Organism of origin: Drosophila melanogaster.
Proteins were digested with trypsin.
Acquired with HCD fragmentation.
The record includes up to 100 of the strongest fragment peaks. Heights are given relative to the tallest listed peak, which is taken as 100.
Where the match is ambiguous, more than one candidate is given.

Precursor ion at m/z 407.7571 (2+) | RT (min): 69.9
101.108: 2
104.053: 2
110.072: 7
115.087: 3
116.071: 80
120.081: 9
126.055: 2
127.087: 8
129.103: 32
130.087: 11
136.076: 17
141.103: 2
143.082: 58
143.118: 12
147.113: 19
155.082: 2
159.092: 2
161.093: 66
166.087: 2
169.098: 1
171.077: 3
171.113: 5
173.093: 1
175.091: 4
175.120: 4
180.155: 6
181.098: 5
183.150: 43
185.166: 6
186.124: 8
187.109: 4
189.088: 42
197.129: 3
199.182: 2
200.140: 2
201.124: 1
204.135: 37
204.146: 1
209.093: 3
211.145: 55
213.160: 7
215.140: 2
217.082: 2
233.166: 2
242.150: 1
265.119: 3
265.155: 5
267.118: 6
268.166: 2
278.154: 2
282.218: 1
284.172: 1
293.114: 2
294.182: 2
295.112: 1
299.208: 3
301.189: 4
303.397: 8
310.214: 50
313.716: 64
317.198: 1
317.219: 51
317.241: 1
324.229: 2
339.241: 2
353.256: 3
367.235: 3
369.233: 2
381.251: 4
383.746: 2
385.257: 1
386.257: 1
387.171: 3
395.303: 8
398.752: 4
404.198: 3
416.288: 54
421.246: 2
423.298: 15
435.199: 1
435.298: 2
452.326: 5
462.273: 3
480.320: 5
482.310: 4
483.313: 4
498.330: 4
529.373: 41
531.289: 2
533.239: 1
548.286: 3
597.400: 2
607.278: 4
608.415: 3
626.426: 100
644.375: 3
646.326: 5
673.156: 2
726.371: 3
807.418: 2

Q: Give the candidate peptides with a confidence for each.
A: STPLVLGK
Confidence: near certain, 99%

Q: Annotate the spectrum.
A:
101.108  K immonium
129.103  y1-H2O
130.087  y1-NH3
143.118  internal LG-CO
147.113  y1
161.093  a2
171.077  b2-H2O
171.113  internal LG
183.150  internal PL-CO
185.166  internal LV-CO
186.124  y2-H2O
187.109  y2-NH3
189.088  b2
204.135  y2
211.145  internal PL
213.160  internal LV
299.208  y3-H2O
310.214  internal PLV
313.716  y6++
317.219  y3
398.752  p-H2O++
416.288  y4
423.298  internal PLVL
480.320  internal PLVLG
529.373  y5
626.426  y6

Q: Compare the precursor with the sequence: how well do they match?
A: Calc. m/z 407.7553, error +4.5 ppm.

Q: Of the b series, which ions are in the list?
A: b2.

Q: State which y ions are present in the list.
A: y1, y2, y3, y4, y5 and y6.